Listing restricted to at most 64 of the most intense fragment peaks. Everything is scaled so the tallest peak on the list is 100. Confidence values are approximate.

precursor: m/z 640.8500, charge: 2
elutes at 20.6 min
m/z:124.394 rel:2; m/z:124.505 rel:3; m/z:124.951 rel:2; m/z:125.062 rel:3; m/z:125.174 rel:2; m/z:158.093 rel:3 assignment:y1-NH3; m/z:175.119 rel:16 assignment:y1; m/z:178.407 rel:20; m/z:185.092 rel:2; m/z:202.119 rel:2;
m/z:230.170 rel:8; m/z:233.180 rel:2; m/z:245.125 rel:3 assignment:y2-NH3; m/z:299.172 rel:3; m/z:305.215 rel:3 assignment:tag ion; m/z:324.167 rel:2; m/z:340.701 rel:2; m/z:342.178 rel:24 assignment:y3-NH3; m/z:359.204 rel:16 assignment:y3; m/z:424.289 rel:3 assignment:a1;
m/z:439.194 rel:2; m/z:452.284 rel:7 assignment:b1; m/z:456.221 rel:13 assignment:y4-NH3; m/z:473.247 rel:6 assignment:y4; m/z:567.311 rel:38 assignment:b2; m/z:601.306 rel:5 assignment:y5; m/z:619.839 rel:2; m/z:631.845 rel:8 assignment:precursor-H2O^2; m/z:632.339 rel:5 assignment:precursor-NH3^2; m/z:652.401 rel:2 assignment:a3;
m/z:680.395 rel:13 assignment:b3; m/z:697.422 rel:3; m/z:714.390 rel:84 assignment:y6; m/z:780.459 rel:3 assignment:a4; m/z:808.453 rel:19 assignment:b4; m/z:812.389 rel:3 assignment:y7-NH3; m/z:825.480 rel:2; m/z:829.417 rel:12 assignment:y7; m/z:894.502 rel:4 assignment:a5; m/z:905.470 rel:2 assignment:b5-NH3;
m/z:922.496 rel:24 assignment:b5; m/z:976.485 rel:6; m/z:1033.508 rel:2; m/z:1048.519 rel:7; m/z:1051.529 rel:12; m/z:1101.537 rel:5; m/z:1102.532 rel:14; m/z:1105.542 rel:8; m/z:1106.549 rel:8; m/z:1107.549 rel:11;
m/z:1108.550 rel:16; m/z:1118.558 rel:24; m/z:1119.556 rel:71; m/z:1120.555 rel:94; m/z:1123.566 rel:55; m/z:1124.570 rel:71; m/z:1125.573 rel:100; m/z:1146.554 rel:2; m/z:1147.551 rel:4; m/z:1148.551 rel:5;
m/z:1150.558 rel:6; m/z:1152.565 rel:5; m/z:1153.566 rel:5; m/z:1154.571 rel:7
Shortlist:
#1 [TMTpro]-FDLQNPSR (almost certain)
Modified residues: a TMTpro tag on the N-terminus
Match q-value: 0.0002
Species: Homo sapiens
Neutral mass: 1279.685 Da
Order taken from the database: P6-S7

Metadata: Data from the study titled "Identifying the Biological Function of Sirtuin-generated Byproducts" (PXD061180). The sample comes from Homo sapiens. Sample conditions: strain: HCT116; material: cell lysate; extract: soluble fraction after 48-58 °C heat gradient; multiplexed treatments: water control, O-acetyl-ADP-ribose, ADP-ribose, nicotinamide, NAD, AMP (1 mM each). Protein cleavage by trypsin. How were the spectra acquired? On Orbitrap Fusion Lumos, using HCD.